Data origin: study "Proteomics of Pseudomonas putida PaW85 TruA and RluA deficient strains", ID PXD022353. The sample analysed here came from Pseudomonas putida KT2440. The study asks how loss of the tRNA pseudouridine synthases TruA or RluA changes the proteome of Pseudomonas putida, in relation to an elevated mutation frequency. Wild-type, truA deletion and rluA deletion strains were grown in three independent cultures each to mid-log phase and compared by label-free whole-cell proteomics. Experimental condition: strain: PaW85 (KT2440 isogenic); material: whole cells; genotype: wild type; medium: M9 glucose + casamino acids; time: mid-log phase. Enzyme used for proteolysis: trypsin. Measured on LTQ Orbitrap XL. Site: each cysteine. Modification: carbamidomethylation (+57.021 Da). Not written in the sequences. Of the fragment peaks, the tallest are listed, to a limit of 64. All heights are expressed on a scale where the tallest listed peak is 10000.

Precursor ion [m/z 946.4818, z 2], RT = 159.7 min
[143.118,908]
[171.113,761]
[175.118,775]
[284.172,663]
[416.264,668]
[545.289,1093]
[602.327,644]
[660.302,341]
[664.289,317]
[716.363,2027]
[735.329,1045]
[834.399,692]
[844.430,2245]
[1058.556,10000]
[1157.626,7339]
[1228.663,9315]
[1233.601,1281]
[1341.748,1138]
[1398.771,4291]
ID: GYDSAGLAVLTQNGELQR [very strong]
PTMs: none; Formula: C80H130N24O29; Monoisotopic mass: 1890.9436 Da; Mass error: +2.9 ppm; Matched intensity: 93%; Bond coverage: 10 of 17; Protein match: Glutamine--fructose-6-phosphate aminotransferase [isomerizing] (glmS, Q88BX8); Residues: 28-45; Precursor neutral mass: 1890.949 Da
Peak identities:
y_1: 175.118
y_3: 416.264
y_5: 602.327
y_6: 716.363
y_7: 844.430
y_9: 1058.556
y_10: 1157.626
y_11: 1228.663
y_12: 1341.748
y_13: 1398.771
b_7: 664.289
b_8: 735.329
b_9: 834.399
int. GL-CO: 143.118
int. GL: 171.113